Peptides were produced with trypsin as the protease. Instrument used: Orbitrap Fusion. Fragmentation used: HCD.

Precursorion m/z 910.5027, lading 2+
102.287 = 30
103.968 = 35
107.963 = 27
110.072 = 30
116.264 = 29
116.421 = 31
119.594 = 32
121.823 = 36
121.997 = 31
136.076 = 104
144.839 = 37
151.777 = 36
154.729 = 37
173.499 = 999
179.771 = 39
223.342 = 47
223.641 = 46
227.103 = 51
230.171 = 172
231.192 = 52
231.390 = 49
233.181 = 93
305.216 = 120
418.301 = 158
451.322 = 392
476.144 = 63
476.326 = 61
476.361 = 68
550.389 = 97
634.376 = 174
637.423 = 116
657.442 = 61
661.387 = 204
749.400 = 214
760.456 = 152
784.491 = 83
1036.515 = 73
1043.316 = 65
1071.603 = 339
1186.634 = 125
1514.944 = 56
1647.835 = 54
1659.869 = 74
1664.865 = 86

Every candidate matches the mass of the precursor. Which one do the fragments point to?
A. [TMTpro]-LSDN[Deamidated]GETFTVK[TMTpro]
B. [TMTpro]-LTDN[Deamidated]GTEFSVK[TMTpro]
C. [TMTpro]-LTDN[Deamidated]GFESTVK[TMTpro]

Chosen: B ([TMTpro]-LTDN[Deamidated]GTEFSVK[TMTpro]).

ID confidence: confident, 99%
Fragment ions: whole tag at 305.216, b1 at 418.301, y1 at 451.322, y2 at 550.389, b3 at 634.376, y3 at 637.423, b4 at 749.400, y4 at 784.491, b7 at 1036.515, y7 at 1071.603, y8 at 1186.634